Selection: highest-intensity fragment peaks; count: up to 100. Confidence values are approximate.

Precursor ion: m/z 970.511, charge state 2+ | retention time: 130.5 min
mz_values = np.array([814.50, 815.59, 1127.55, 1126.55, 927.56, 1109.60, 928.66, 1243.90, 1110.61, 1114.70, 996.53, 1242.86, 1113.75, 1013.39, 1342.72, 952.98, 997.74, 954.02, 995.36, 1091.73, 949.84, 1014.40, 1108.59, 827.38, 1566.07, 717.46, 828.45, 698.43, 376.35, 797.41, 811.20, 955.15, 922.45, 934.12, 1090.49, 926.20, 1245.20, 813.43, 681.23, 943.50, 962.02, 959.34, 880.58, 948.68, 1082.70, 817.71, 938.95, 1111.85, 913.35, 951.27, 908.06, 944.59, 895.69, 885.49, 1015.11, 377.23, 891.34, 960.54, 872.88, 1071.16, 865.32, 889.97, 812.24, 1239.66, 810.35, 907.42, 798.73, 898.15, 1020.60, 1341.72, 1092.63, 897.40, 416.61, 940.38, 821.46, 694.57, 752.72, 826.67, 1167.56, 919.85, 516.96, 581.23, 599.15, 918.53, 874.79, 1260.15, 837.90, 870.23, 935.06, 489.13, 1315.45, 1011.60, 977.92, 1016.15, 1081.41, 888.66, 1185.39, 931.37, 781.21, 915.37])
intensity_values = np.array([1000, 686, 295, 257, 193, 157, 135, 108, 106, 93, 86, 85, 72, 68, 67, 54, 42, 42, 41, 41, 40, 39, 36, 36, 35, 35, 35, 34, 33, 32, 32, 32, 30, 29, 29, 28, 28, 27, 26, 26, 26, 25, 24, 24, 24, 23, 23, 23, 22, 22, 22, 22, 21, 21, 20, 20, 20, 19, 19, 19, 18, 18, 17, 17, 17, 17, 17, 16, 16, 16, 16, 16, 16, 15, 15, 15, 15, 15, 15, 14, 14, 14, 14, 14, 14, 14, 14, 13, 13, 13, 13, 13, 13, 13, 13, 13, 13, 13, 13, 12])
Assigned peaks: 376.35 (y1), 681.23 (b6-NH3), 698.43 (b6), 717.46 (y4), 797.41 (y5-NH3), 814.50 (y5), 827.38 (b7), 927.56 (y6), 928.66 (y6 isotope), 995.36 (b8-H2O), 996.53 (b8-NH3), 1013.39 (b8), 1014.40 (b8 isotope), 1108.59 (b9-H2O), 1109.60 (b9-NH3), 1110.61 (b9-NH3 isotope), 1113.75 (y7), 1126.55 (b9), 1242.86 (y8)
Peptide call: NSSYFVEWIPNNIK[+229.1629] (prob. 0.99)
Modifications: a TMT 6/10/11-plex tag on K14
Calculated mass: 1939.0043 Da
Share of listed intensity explained: 47%
Bonds covered: 6 of 13
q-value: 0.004
Measured neutral mass: 1939.007 Da

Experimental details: Organism: Paratrimastix pyriformis. Enzyme used for proteolysis: trypsin. Peptides were fragmented with CID and the spectra were recorded on Orbitrap Fusion. Fragments were measured at unit resolution, so match them within 0.5 m/z.